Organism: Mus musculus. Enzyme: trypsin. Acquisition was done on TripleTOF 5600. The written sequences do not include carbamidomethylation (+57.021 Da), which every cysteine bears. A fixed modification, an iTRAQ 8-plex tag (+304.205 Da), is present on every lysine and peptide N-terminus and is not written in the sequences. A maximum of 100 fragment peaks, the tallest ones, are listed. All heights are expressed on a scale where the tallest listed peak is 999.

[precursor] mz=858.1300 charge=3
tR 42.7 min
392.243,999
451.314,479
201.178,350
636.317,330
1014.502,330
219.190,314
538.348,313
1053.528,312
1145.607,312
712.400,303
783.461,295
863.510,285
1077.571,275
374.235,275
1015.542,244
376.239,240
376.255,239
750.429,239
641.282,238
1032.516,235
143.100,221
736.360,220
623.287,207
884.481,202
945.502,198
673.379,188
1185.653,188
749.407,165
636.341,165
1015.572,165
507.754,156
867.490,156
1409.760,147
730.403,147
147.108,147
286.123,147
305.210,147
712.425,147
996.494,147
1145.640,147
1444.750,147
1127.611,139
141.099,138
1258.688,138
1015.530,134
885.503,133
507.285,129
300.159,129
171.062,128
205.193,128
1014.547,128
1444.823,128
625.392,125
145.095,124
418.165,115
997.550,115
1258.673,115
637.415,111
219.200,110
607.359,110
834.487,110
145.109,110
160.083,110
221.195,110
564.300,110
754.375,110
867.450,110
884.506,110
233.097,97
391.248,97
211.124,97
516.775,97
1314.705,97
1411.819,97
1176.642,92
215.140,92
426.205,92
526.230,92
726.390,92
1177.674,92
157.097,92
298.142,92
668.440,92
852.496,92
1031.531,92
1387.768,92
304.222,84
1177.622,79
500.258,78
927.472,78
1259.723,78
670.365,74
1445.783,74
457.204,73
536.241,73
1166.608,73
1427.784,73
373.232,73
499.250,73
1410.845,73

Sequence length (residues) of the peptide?
It has 20 residues.

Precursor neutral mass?
2571.368 Da. Working: subtract the proton mass 1.00728 from the m/z, then multiply by 3.

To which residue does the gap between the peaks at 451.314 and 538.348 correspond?
Between the peaks lies a gap of 87.034, matching serine (S), for which the residue mass is 87.032.

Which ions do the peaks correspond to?
305.210,cleaved tag
392.243,b1
451.314,y1
457.204,PSGSQ internal
538.348,y2
625.392,y3
673.379,b4
712.400,b5-H2O
712.425,y4
730.403,b5
783.461,y5
884.506,y6
927.472,b7-H2O
945.502,b7
1014.502,b8-H2O
1015.542,y7
1032.516,b8
1127.611,b9-H2O
1145.607,b9
1185.653,y9
1258.688,b10
1314.705,y10
1409.760,y11-H2O
1427.784,y11
1444.750,b12

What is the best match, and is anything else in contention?
SPPSGSQSLLEGIMTASSSK (99%)

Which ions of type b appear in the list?
b1, b4, b5, b7, b8, b9, b10 and b12.

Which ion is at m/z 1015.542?
m/z 1015.542 is identified as y7, representing the last 7 residues (MTASSSK), charge 1+.